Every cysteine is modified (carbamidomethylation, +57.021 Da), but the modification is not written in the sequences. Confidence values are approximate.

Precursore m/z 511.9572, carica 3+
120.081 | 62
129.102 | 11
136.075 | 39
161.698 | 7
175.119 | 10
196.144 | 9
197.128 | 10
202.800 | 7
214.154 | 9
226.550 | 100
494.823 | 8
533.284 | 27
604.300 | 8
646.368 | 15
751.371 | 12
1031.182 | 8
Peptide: KNGTVFQLLGIMGR
Posterior probability: 60%
Competing matches: something unlisted [40%]
Neutral mass: 1532.850 Da
What each peak is: {"175.119": "y1", "533.284": "y5", "646.368": "y6", "120.081": "Imm-F"}

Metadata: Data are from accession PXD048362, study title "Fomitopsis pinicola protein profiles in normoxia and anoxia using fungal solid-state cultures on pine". Species: Fomitopsis pinicola. Digestion protease: trypsin. The measurements were made on Orbitrap Exploris 480.